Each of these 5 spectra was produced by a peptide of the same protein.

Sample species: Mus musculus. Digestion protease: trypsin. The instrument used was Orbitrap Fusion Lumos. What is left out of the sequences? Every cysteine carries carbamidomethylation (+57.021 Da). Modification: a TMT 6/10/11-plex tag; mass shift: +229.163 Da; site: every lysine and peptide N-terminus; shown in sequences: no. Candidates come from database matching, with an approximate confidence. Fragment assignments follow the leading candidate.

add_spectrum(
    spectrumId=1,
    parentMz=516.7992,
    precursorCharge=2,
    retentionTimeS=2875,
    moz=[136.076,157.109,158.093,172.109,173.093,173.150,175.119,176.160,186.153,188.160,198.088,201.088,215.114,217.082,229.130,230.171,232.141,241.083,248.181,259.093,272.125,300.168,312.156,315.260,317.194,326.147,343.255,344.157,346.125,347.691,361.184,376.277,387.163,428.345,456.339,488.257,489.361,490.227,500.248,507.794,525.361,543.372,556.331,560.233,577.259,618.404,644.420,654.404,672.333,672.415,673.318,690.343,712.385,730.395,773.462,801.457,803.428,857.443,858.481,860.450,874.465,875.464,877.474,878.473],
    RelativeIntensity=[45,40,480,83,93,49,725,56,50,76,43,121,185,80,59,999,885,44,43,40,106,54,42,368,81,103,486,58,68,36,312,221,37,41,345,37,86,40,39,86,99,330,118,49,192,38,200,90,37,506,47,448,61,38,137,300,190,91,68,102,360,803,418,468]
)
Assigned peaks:
- y1, 175.119
- y2, 232.141
- y3, 361.184
- y4, 490.227
- y5, 577.259
- y6, 690.343
- b1, 343.255
- b2, 456.339
- b3, 543.372
- b4, 672.415
- b5, 801.457
- b6, 858.481
- y1-H2O, 157.109
- y1-NH3, 158.093
- y2-NH3, 215.114
- y3-NH3, 344.157
- y5-NH3, 560.233
- y6-H2O, 672.333
- y6-NH3, 673.318
- b3-H2O, 525.361
- b4-H2O, 654.404
- a1, 315.260
- a2, 428.345
- a4, 644.420
- a5, 773.462
- precursor-H2O++, 507.794
- internal SE, 217.082
- internal EE-H2O, 241.083
- internal EE, 259.093
- internal SEE, 346.125
- whole tag, 230.171
Plausible peptides:
1. ILSEEGR: high, 99%

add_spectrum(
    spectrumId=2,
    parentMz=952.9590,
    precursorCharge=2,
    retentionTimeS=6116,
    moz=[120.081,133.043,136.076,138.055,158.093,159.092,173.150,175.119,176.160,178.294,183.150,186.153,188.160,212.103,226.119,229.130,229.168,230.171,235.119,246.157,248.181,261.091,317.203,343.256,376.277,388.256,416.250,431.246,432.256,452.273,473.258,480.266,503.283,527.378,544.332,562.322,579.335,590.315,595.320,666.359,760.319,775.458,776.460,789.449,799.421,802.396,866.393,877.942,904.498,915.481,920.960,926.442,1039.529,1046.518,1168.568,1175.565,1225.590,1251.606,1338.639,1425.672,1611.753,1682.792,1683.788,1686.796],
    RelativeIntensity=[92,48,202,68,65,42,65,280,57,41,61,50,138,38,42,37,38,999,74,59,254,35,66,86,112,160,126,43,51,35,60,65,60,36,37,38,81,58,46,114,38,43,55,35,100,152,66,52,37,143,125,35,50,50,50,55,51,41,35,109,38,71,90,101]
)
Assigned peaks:
- y1, 175.119
- y2, 246.157
- y4, 432.256
- y5, 595.320
- y6, 666.359
- y8, 926.442
- y9, 1039.529
- y10, 1168.568
- b1, 416.250
- b2, 503.283
- b3, 590.315
- b5, 866.393
- y1-NH3, 158.093
- y2-NH3, 229.130
- y11-CH4SO, 1251.606
- y12-CH4SO, 1338.639
- y13-CH4SO, 1425.672
- b5-CH4SO, 802.396
- b6-CH4SO, 915.481
- b7-CH4SO, 1046.518
- b8-CH4SO, 1175.565
- a1, 388.256
- a3, 562.322
- precursor-CH4SO++, 920.960
- immonium Y, 136.076
- immonium W, 159.092
- whole tag, 230.171
Plausible peptides:
1. WSSM(ox)EIMEAYSVAR: high, 99%

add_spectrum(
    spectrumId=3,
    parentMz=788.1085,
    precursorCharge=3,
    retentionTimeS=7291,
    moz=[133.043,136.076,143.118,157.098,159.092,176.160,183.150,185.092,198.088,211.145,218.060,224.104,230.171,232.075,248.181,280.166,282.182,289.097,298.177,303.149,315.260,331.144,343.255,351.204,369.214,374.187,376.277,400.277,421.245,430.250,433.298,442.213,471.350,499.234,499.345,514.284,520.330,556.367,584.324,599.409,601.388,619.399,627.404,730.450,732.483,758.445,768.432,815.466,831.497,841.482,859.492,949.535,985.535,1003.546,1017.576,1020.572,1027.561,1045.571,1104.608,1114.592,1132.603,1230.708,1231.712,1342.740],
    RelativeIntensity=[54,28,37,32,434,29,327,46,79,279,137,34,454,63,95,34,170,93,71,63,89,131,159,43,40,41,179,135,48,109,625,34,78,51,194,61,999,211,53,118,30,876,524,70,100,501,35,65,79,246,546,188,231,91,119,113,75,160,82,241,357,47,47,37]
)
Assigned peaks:
- y1, 376.277
- y2, 433.298
- y3, 520.330
- y4, 619.399
- y5, 732.483
- y7, 949.535
- y8, 1020.572
- y10, 1230.708
- b1, 343.255
- b2, 400.277
- b3, 499.345
- b4, 556.367
- b5, 627.404
- b6, 758.445
- b7, 859.492
- b8, 1045.571
- b9, 1132.603
- b11, 1342.740
- y4-H2O, 601.388
- y8-NH3, 1003.546
- b7-H2O, 841.482
- b8-H2O, 1027.561
- b9-H2O, 1114.592
- a1, 315.260
- a3, 471.350
- a5, 599.409
- a6, 730.450
- a7, 831.497
- a8, 1017.576
- a9, 1104.608
- internal GV, 157.098
- internal PL-CO, 183.150
- internal SP, 185.092
- internal PL, 211.145
- internal CG, 218.060
- internal AC, 232.075
- internal SPL-H2O, 280.166
- internal PLA, 282.182
- internal ACG, 289.097
- internal SPL, 298.177
- internal CGI, 331.144
- internal SPLA, 369.214
- internal PLAC, 442.213
- internal PLACG, 499.234
- immonium C(cam), 133.043
- immonium W, 159.092
- whole tag, 230.171
- y10 M+1, 1231.712
Plausible peptides:
1. IGVGAMTWSPLACGIVSGK: high, 99%

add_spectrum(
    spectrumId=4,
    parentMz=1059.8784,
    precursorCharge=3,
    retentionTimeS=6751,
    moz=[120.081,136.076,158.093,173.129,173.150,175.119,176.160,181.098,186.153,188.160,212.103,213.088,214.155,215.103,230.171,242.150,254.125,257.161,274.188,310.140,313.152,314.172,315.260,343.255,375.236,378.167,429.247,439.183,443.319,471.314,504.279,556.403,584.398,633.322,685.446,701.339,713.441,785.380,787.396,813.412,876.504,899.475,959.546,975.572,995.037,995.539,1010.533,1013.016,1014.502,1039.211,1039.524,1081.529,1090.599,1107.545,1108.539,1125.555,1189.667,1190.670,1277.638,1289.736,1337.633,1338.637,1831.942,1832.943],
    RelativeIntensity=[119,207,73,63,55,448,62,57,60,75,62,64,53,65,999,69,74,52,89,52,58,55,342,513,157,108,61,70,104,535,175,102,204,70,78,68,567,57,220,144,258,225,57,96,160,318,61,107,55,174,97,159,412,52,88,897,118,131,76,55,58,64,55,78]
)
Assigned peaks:
- y1, 175.119
- y2, 274.188
- y3, 375.236
- y4, 504.279
- y5, 633.322
- b1, 343.255
- b2, 471.314
- b3, 584.398
- b4, 713.441
- b5, 876.504
- b6, 975.572
- b7, 1090.599
- b8, 1189.667
- b15++, 995.037
- y1-NH3, 158.093
- y2-NH3, 257.161
- y7-CH4SO, 813.412
- y10-CH4SO, 1125.555
- y12-CH4SO, 1337.633
- a1, 315.260
- a2, 443.319
- a3, 556.403
- a4, 685.446
- internal PN, 212.103
- internal PD, 213.088
- internal QL-CO, 214.155
- internal VD, 215.103
- internal QL, 242.150
- internal PDP, 310.140
- internal PNT, 313.152
- internal VDV, 314.172
- internal YVD, 378.167
- immonium F, 120.081
- immonium Y, 136.076
- whole tag, 230.171
- b15++ M+1, 995.539
- b8 M+1, 1190.670
- y12-CH4SO M+1, 1338.637
Plausible peptides:
1. LQLEYVDVVFANRPDPNTPM(ox)EETVR: high, 99%

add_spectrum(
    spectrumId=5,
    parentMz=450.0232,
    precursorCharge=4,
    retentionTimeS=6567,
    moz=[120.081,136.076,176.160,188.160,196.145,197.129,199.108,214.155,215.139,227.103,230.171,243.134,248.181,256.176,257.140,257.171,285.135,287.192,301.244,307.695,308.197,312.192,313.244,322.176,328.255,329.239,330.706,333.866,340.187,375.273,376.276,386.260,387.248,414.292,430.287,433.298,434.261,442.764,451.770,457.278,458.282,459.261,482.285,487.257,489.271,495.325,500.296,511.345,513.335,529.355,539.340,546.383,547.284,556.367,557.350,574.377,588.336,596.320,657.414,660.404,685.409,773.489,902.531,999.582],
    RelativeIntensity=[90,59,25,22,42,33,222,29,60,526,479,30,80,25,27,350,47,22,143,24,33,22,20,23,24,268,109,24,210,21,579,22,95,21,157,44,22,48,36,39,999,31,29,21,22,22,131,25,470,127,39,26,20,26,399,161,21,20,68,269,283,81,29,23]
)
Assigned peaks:
- y1, 376.276
- y2, 513.335
- y2++, 257.171
- y3, 660.404
- y3++, 330.706
- y4, 773.489
- y4++, 387.248
- y5, 902.531
- y5++, 451.770
- y6, 999.582
- y6++, 500.296
- y6+++, 333.866
- b1, 329.239
- b2, 458.282
- b3, 557.350
- b4, 685.409
- y2-H2O, 495.325
- y5-H2O++, 442.764
- b3-H2O, 539.340
- a1, 301.244
- a2, 430.287
- a3, 529.355
- a4, 657.414
- internal PE-CO, 199.108
- internal EL-CO, 215.139
- internal PE, 227.103
- internal EL, 243.134
- internal FH-CO, 257.140
- internal FH, 285.135
- internal LPE-H2O, 322.176
- internal LPE, 340.187
- internal PELF, 487.257
- immonium F, 120.081
- whole tag, 230.171
Plausible peptides:
1. VEVQLPELFHK: high, 99%

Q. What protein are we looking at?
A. Voltage-gated potassium channel subunit beta-2 (Kcnab2, P62482).

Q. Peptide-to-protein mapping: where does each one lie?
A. LQLEYVDVVFANRPDPNTPMEETVR (147-171), WSSMEIMEAYSVAR (190-203), VEVQLPELFHK (225-235), IGVGAMTWSPLACGIVSGK (236-254), ILSEEGR (277-283).

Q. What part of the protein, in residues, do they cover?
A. 76 of 367 amino acid residues (21%).